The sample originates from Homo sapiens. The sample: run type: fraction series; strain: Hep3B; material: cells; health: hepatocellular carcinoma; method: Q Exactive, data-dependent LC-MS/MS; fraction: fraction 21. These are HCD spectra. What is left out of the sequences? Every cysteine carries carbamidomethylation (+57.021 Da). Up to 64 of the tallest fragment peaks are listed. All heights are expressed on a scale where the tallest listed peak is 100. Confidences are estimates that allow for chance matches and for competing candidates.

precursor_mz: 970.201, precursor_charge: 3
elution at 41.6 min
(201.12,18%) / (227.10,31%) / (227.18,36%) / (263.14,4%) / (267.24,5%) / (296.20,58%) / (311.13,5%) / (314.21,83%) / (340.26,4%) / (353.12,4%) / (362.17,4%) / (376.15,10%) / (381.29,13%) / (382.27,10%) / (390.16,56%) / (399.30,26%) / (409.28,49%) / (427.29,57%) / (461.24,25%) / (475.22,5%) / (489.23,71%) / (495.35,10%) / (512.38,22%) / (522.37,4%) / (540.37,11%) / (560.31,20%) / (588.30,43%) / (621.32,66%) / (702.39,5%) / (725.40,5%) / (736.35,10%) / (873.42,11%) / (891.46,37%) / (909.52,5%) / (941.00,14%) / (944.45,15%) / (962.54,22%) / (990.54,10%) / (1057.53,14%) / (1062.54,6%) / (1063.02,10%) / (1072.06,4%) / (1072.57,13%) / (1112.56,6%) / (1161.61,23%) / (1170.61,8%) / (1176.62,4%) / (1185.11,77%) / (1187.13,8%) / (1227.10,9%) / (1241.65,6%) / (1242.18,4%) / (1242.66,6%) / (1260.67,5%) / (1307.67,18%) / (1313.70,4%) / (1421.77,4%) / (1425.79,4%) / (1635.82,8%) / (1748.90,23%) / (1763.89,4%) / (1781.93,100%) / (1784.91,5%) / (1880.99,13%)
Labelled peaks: 1781.93 [y15], 314.21 [b3], 1185.11 [y20^2], 489.23 [PEYV internal], 621.32 [y5], 296.20 [b3-18], 427.29 [b4], 390.16 [PEY internal], 409.28 [b4-18], 588.30 [PEYVV internal], 891.46 [y15^2], 227.18 [b2], 227.10 [PE internal], 399.30 [a4], 461.24 [VPYT internal], 512.38 [a5], 1307.67 [y11], 201.12 [LS internal], 944.45 [y8], 1057.53 [y9], 941.00 [y16^2], 1880.99 [y16], 873.42 [y7], 540.37 [b5], 736.35 [y6], 376.15 [PDY internal], 990.54 [y17^2], 1170.61 [y10], 1241.65 [y21^2], 725.40 [PYTIHL internal], 475.22 [PDYV internal], 362.17 [PYT internal], 1072.06 [y18^2], 522.37 [b5-18], 263.14 [YV internal], 1763.89 [y15-18]
Rank 1: LLSLLPEYVVPYTIHLLAHDPDYVK (near certain, 99%)
Elemental formula: C140H214N30O37
Calculated monoisotopic mass: 2907.5786 Da
Organism: Homo sapiens
Measured neutral mass: 2907.581 Da